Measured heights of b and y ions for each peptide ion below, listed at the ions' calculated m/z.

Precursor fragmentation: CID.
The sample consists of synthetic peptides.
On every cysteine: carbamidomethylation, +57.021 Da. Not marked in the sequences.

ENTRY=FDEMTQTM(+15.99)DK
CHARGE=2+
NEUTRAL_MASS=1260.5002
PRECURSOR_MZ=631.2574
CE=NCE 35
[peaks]
{739.329, 1.000} = y6|{510.223, 0.482} = y4|{870.370, 0.442} = y7|
{999.412, 0.421} = y8|{392.145, 0.312} = b3|{263.103, 0.277} = b2|
{523.186, 0.276} = b4|{1115.402, 0.171} = b9|{1000.375, 0.141} = b8|
{1114.439, 0.116} = y9|{409.175, 0.114} = y3|{752.292, 0.114} = b6|
{624.233, 0.108} = b5|{638.281, 0.094} = y5|{853.340, 0.088} = b7|
{500.210, 0.085} = y8 2+|{262.140, 0.072} = y2|{370.168, 0.035} = y6 2+

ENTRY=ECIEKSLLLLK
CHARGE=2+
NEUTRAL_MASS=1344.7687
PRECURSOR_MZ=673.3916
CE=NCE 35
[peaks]
{608.870, 1.000} = y10 2+|{943.619, 0.710} = y8|{814.576, 0.622} = y7|
{686.481, 0.596} = y6|{1056.703, 0.559} = y9|{1086.586, 0.506} = b9|
{1199.670, 0.346} = b10|{260.197, 0.250} = y2|{973.502, 0.230} = b8|
{486.365, 0.201} = y4|{528.855, 0.201} = y9 2+|{290.081, 0.172} = b2|
{373.281, 0.163} = y3|{403.165, 0.149} = b3|{599.449, 0.147} = y5|
{532.207, 0.107} = b4|{600.339, 0.104} = b10 2+|{487.255, 0.101} = b8 2+|
{543.797, 0.090} = b9 2+|{860.418, 0.065} = b7|{747.334, 0.052} = b6|
{660.302, 0.037} = b5|{374.171, 0.034} = b6 2+|{407.792, 0.030} = y7 2+|
{1216.733, 0.024} = y10|{472.313, 0.021} = y8 2+|{300.228, 0.020} = y5 2+

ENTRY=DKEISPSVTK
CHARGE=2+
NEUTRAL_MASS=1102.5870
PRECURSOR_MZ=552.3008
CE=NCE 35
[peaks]
{860.472, 1.000} = y8|{731.430, 0.892} = y7|{618.346, 0.707} = y6|
{494.787, 0.612} = y9 2+|{373.172, 0.329} = b3|{486.256, 0.290} = b4|
{531.314, 0.235} = y5|{244.129, 0.163} = b2|{856.441, 0.065} = b8|
{573.288, 0.056} = b5|{957.489, 0.052} = b9|{248.160, 0.045} = y2|
{434.261, 0.016} = y4|{347.229, 0.009} = y3|{757.373, 0.008} = b7|
{309.676, 0.006} = y6 2+|{479.248, 0.005} = b9 2+|{670.341, 0.004} = b6|
{266.160, 0.003} = y5 2+|{430.740, 0.002} = y8 2+|{287.148, 0.002} = b5 2+|
{379.190, 0.002} = b7 2+|{428.724, 0.001} = b8 2+|{335.674, 0.001} = b6 2+|
{366.219, 0.001} = y7 2+

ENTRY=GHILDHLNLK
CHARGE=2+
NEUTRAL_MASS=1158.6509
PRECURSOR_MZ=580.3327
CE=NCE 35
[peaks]
{852.494, 1.000} = y7|{965.578, 0.717} = y8|{308.172, 0.521} = b3|
{624.383, 0.476} = y5|{195.088, 0.456} = b2|{739.410, 0.440} = y6|
{536.283, 0.338} = b5|{450.738, 0.234} = b8 2+|{1013.553, 0.203} = b9|
{507.280, 0.196} = b9 2+|{900.469, 0.170} = b8|{551.822, 0.164} = y9 2+|
{786.426, 0.156} = b7|{487.324, 0.132} = y4|{374.240, 0.129} = y3|
{421.256, 0.124} = b4|{673.342, 0.109} = b6|{483.293, 0.102} = y8 2+|
{260.197, 0.086} = y2|{370.208, 0.008} = y6 2+|{337.174, 0.004} = b6 2+

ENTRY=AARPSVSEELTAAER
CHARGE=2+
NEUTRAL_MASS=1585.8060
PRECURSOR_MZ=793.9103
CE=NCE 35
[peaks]
{1288.638, 1.000} = y12|{1412.702, 0.465} = b14|{660.367, 0.398} = y6|
{927.453, 0.342} = b9|{1005.485, 0.318} = y9|{644.823, 0.211} = y12 2+|
{299.183, 0.194} = b3|{1283.659, 0.153} = b13|{1141.585, 0.124} = b11|
{1212.622, 0.122} = b12|{722.873, 0.106} = y13 2+|{1040.537, 0.097} = b10|
{1104.553, 0.083} = y10|{798.410, 0.071} = b8|{547.283, 0.071} = y5|
{918.453, 0.068} = y8|{789.410, 0.065} = y7|{1191.585, 0.064} = y11|
{669.368, 0.057} = b7|{571.296, 0.051} = b11 2+|{582.336, 0.051} = b6|
{304.162, 0.050} = y2|{446.236, 0.048} = y4|{606.815, 0.043} = b12 2+|
{642.333, 0.040} = b13 2+|{758.392, 0.034} = y14 2+|{706.854, 0.032} = b14 2+|
{483.267, 0.024} = b5|{520.772, 0.020} = b10 2+|{395.209, 0.013} = y7 2+|
{375.199, 0.012} = y3|{464.230, 0.011} = b9 2+|{335.188, 0.010} = b7 2+|
{503.246, 0.007} = y9 2+|{396.235, 0.006} = b4|{552.780, 0.003} = y10 2+

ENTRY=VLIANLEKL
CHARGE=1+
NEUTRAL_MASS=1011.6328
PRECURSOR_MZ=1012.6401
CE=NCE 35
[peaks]
{881.545, 1.000} = b8|{624.408, 0.556} = b6|{753.451, 0.512} = b7|
{687.404, 0.475} = y6|{800.488, 0.379} = y7|{511.324, 0.364} = b5|
{616.366, 0.286} = y5|{502.324, 0.136} = y4|{397.281, 0.074} = b4|
{326.244, 0.059} = b3|{389.239, 0.043} = y3|{913.572, 0.027} = y8

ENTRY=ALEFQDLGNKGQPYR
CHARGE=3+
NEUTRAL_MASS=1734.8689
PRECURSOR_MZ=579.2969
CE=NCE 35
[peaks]
{776.381, 1.000} = y13 2+|{711.860, 0.382} = y12 2+|{435.235, 0.095} = y3|
{638.326, 0.088} = y11 2+|{651.328, 0.073} = b12 2+|{460.241, 0.060} = y8 2+|
{516.783, 0.051} = y9 2+|{185.128, 0.046} = b2|{558.788, 0.029} = b10 2+|
{620.315, 0.028} = y5|{314.171, 0.026} = b3|{704.325, 0.023} = b6|
{374.709, 0.019} = y6 2+|{461.239, 0.017} = b4|{431.730, 0.015} = y7 2+|
{817.409, 0.014} = b7|{563.294, 0.014} = y4|{574.296, 0.011} = y10 2+|
{832.923, 0.010} = y14 2+|{988.473, 0.008} = b9|{218.121, 0.006} = y3 2+|
{589.298, 0.005} = b5|{699.854, 0.005} = b13 2+|{175.119, 0.005} = y1|
{587.299, 0.005} = b11 2+|{781.386, 0.003} = b14 2+|{748.410, 0.003} = y6|
{282.150, 0.003} = y4 2+|{338.182, 0.003} = y2|{874.430, 0.003} = b8|
{1032.558, 0.002} = y9|{1301.648, 0.002} = b12|{1173.590, 0.002} = b11|
{310.661, 0.001} = y5 2+|{919.474, 0.001} = y8|{862.453, 0.001} = y7|
{1147.585, 0.001} = y10

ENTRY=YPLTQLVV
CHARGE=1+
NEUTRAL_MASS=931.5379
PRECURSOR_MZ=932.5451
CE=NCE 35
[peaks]
{815.466, 1.000} = b7|{716.398, 0.802} = b6|{603.314, 0.249} = b5|
{475.255, 0.064} = b4|{559.345, 0.058} = y5|{769.482, 0.055} = y7|
{374.207, 0.055} = b3|{672.429, 0.036} = y6|{458.297, 0.033} = y4|
{330.239, 0.013} = y3